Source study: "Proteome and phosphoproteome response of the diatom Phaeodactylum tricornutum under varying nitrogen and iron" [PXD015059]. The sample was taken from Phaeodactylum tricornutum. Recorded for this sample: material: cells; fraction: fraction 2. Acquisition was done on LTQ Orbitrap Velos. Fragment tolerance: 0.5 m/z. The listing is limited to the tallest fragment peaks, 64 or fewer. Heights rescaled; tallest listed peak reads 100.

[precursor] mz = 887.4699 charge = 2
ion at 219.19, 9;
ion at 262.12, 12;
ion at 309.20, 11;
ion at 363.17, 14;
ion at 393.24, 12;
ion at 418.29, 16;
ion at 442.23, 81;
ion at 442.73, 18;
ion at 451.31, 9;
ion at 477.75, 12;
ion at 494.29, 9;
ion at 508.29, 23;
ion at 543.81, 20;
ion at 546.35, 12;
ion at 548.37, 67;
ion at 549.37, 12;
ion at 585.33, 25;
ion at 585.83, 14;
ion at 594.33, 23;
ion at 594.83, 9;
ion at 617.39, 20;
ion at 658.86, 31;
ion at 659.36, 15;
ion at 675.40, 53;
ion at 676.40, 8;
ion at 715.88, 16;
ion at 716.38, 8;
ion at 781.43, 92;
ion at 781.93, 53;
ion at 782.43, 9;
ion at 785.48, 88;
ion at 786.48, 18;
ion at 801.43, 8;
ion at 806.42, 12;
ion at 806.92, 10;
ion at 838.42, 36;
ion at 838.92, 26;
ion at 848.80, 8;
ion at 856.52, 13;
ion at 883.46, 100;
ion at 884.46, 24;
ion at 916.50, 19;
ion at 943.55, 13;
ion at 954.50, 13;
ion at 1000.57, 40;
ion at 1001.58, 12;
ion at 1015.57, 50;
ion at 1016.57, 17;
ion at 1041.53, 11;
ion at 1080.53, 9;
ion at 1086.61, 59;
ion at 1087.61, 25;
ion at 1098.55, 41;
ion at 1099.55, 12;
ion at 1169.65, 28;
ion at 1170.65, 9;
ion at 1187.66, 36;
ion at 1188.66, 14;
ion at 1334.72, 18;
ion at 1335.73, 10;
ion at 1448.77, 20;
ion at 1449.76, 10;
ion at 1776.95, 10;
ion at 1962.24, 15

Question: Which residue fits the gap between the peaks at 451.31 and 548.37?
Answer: The separation is 97.06, consistent with proline (P) at residue mass 97.05.

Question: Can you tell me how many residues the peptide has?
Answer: Its length is 10 residues.

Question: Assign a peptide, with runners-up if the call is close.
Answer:
1) (itraq8)-S(ph)DGENILP(ox)PK(itraq8), 98%

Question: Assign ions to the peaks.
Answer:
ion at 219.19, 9 [unknown];
ion at 262.12, 12 [unknown];
ion at 309.20, 11 [unknown];
ion at 363.17, 14 [unknown];
ion at 393.24, 12 [unknown];
ion at 418.29, 16 [unknown];
ion at 442.23, 81 [unknown];
ion at 442.73, 18 [unknown];
ion at 451.31, 9 [y1];
ion at 477.75, 12 [unknown];
ion at 494.29, 9 [unknown];
ion at 508.29, 23 [unknown];
ion at 543.81, 20 [unknown];
ion at 546.35, 12 [b3-H3PO4];
ion at 548.37, 67 [y2];
ion at 549.37, 12 [y2 13C];
ion at 585.33, 25 [unknown];
ion at 585.83, 14 [unknown];
ion at 594.33, 23 [y8^2];
ion at 594.83, 9 [unknown];
ion at 617.39, 20 [unknown];
ion at 658.86, 31 [unknown];
ion at 659.36, 15 [unknown];
ion at 675.40, 53 [b4-H3PO4];
ion at 676.40, 8 [b4-H3PO4 13C];
ion at 715.88, 16 [unknown];
ion at 716.38, 8 [unknown];
ion at 781.43, 92 [unknown];
ion at 781.93, 53 [unknown];
ion at 782.43, 9 [unknown];
ion at 785.48, 88 [unknown];
ion at 786.48, 18 [unknown];
ion at 801.43, 8 [unknown];
ion at 806.42, 12 [unknown];
ion at 806.92, 10 [unknown];
ion at 838.42, 36 [precursor-H3PO4^2];
ion at 838.92, 26 [unknown];
ion at 848.80, 8 [unknown];
ion at 856.52, 13 [unknown];
ion at 883.46, 100 [unknown];
ion at 884.46, 24 [unknown];
ion at 916.50, 19 [unknown];
ion at 943.55, 13 [unknown];
ion at 954.50, 13 [unknown];
ion at 1000.57, 40 [b6];
ion at 1001.58, 12 [unknown];
ion at 1015.57, 50 [b7-H3PO4];
ion at 1016.57, 17 [b7-H3PO4 13C];
ion at 1041.53, 11 [unknown];
ion at 1080.53, 9 [unknown];
ion at 1086.61, 59 [unknown];
ion at 1087.61, 25 [unknown];
ion at 1098.55, 41 [unknown];
ion at 1099.55, 12 [unknown];
ion at 1169.65, 28 [y8-H2O];
ion at 1170.65, 9 [y8-H2O 13C];
ion at 1187.66, 36 [y8];
ion at 1188.66, 14 [y8 13C];
ion at 1334.72, 18 [unknown];
ion at 1335.73, 10 [unknown];
ion at 1448.77, 20 [unknown];
ion at 1449.76, 10 [unknown];
ion at 1776.95, 10 [unknown];
ion at 1962.24, 15 [unknown]

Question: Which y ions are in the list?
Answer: y1, y2 and y8.

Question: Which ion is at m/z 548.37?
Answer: For m/z 548.37, the assignment is y2: the last 2 residues (PK), charge 1+.